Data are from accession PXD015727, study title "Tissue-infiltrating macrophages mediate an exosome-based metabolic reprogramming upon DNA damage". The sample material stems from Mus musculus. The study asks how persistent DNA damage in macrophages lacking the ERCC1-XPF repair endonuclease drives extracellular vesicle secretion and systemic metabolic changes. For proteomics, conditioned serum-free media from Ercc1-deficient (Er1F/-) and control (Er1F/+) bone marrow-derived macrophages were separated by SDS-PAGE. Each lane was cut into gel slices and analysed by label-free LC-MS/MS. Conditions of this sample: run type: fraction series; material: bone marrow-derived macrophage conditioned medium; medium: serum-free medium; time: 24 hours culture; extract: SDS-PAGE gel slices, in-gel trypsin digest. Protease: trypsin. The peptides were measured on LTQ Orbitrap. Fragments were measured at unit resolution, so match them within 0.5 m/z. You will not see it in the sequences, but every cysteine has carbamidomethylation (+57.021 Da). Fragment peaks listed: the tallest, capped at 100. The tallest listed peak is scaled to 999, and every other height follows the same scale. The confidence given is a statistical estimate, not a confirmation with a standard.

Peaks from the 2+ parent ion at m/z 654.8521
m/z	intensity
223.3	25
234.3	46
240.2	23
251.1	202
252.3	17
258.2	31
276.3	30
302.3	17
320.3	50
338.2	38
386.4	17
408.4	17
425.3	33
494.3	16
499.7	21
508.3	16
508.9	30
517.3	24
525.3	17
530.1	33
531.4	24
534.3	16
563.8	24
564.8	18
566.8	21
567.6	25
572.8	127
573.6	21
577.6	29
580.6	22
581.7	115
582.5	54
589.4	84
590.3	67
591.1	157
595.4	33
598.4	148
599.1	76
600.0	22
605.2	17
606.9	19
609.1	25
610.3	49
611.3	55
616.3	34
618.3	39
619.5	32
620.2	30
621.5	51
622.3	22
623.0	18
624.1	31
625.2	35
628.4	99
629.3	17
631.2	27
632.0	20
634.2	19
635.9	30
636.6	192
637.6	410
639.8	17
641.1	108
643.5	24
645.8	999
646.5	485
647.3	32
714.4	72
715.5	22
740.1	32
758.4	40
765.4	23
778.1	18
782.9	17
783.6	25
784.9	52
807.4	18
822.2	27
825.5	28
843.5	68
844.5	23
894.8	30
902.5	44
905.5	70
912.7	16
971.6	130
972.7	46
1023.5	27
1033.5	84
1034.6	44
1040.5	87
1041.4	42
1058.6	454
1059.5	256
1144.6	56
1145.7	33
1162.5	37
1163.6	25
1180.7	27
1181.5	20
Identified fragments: a2 (223.3); b2 (251.1); y2-H2O (258.2); y2 (276.3); b3-H2O (320.3); b3 (338.2); b9-H2O++ (572.8); b9++ (581.7); y9-H2O++ (589.4); b5 (595.4); y9++ (598.4); prec-H2O++ (645.8); y5 (714.4); y5 iso1 (715.5); b6 (758.4); y6-H2O (825.5); y6 (843.5); y6 iso1 (844.5); b7 (905.5); y7 (971.6); y7 iso1 (972.7); b8 (1033.5); b8 iso1 (1034.6); y8-H2O (1040.5); y8-H2O iso1 (1041.4); y8 (1058.6); y8 iso1 (1059.5); b9-H2O (1144.6)
Sequence: IHSKEYFKEK (0.99)
Formula: C61H93N15O17
Share of listed intensity explained: 51%
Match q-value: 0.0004
Observed mass: 1307.690 Da